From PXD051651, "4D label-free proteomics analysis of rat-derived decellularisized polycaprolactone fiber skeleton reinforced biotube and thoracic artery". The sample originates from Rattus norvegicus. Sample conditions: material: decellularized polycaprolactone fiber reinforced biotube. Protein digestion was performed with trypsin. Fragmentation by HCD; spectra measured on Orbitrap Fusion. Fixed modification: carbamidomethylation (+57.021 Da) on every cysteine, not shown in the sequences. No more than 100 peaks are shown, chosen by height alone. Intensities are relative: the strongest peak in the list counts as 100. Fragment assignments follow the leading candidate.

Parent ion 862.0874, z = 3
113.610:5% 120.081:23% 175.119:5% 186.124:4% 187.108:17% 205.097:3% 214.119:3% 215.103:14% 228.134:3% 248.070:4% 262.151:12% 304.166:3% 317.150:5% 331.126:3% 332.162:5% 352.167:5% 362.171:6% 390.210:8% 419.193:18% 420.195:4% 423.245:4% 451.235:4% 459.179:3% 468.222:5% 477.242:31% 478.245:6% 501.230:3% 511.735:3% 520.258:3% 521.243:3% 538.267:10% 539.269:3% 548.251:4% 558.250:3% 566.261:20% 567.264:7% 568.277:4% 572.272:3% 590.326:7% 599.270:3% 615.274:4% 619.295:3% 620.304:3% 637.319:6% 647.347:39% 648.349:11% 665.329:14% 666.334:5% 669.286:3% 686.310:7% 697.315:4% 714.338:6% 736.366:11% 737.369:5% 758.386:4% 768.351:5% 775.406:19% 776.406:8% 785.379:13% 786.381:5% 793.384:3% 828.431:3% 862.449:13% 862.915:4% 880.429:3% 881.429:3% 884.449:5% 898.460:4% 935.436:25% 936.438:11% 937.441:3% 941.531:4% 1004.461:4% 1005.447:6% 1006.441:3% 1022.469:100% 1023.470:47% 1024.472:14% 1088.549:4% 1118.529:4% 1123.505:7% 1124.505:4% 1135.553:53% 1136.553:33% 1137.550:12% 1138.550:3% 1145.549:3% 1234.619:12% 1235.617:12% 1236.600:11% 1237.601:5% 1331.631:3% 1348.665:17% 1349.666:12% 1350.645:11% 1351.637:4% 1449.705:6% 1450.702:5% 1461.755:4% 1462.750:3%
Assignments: 175.12 (y1), 262.15 (y2), 390.21 (y3), 477.24 (y4), 590.33 (y5), 647.35 (y6), 775.41 (y7), 935.44 (y8), 468.22 (y8^2), 1022.47 (y9), 511.74 (y9^2), 1135.55 (y10), 568.28 (y10^2), 1234.62 (y11), 1348.67 (y12), 1461.76 (y13), 215.10 (b2), 362.17 (b3), 419.19 (b4), 566.26 (b5), 665.33 (b6), 736.37 (b7), 793.38 (b8), 1123.51 (b11), 1236.60 (b12), 1449.71 (b14), 758.39 (y7-NH3), 1004.46 (y9-H2O), 1005.45 (y9-NH3), 1118.53 (y10-NH3), 1331.63 (y12-NH3), 548.25 (b5-H2O), 187.11 (a2), 538.27 (a5), 186.12 (int NV-CO), 205.10 (int FG), 214.12 (int NV), 228.13 (int LN), 248.07 (int SC), 304.17 (int VFG), 331.13 (int SDQ), 352.17 (int FGF), 451.24 (int VFGF), 120.08 (imm(F)), 420.20 (b4 13C), 478.25 (y4 13C), 539.27 (a5 13C), 567.26 (b5 13C), 648.35 (y6 13C), 666.33 (b6 13C), 737.37 (b7 13C), 776.41 (y7 13C), 936.44 (y8 13C), 937.44 (y8 13C2), 1006.44 (y9-NH3 13C), 1023.47 (y9 13C), 1024.47 (y9 13C2), 1124.51 (b11 13C), 1136.55 (y10 13C), 1137.55 (y10 13C2), 1138.55 (y10 13C3), 1235.62 (y11 13C), 1237.60 (b12 13C), 1349.67 (y12 13C), 1450.70 (b14 13C), 1462.75 (y13 13C)
Match: DVFGFVAGSDQLNVISCQGLSQSR (0.99)
Modifications: only the fixed ones
Calculated monoisotopic mass: 2583.2388 Da
Order not fixed by the main ion series: D1-V2, S9-Q11